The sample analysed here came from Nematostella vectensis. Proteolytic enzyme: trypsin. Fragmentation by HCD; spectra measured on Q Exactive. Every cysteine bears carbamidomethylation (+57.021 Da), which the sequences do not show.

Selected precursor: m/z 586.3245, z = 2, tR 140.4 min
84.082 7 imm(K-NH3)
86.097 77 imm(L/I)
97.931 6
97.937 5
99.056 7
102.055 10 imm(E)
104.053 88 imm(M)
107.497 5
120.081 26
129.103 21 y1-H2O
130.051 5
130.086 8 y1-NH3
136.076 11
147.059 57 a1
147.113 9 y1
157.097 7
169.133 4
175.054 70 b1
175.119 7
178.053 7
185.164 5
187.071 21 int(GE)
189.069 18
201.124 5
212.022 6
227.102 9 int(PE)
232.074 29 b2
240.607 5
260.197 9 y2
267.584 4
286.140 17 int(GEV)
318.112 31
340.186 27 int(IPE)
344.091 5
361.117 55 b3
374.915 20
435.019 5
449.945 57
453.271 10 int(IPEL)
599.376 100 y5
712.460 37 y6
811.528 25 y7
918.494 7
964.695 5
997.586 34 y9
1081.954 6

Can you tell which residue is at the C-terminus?
Lysine, symbol K.

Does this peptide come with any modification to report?
Yep: carbamylation on the N-terminus.

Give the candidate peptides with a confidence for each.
{"[Carbamyl]-MGEVIPELLK": "90%"}

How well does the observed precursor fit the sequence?
Error +2.2 ppm vs. calculated m/z 586.3232.